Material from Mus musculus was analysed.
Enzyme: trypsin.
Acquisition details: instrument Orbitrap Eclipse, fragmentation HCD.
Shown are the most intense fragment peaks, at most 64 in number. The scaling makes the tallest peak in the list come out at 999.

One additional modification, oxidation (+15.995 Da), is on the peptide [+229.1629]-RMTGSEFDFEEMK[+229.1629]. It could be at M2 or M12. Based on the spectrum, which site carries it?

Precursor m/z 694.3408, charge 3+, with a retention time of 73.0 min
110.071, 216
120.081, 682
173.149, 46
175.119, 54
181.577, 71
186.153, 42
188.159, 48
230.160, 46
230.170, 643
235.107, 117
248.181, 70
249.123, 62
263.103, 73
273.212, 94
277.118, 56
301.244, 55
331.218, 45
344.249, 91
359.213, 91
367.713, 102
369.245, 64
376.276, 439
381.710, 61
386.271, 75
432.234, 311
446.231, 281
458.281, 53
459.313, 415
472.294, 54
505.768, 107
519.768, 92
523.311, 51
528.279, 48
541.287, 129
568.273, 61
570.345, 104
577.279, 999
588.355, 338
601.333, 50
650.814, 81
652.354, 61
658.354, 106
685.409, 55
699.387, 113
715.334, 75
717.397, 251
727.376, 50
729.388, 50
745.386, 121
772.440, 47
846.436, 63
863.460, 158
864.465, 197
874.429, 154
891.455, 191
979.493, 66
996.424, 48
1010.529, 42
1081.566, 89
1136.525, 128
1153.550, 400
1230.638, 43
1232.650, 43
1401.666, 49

The site turns out to be M12: [+229.1629]-RMTGSEFDFEEM[+15.9949]K[+229.1629]. For b6++ at 446.231, b8++ at 577.279 and b8 at 1153.550, M12 gives a match and placement on M2 gives none.

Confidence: 0.99
Labelled peaks: 120.081 -> F immonium | 230.170 -> cleaved tag | 235.107 -> FD-CO internal | 249.123 -> EF-CO internal | 263.103 -> FD internal | 277.118 -> EF internal | 376.276 -> y1 | 381.710 -> b5++ | 386.271 -> b1 | 446.231 -> b6++ | 459.313 -> y2-CH4SO | 519.768 -> b7++ | 523.311 -> y2 | 568.273 -> b8-H2O++ | 577.279 -> b8++ | 588.355 -> y3-CH4SO | 601.333 -> b3-NH3 | 650.814 -> b9++ | 652.354 -> y3 | 658.354 -> b4-NH3 | 715.334 -> b10++ | 717.397 -> y4-CH4SO | 745.386 -> b5-NH3 | 863.460 -> a6 | 864.465 -> y5-CH4SO | 874.429 -> b6-NH3 | 891.455 -> b6 | 979.493 -> y6-CH4SO | 1136.525 -> b8-NH3 | 1153.550 -> b8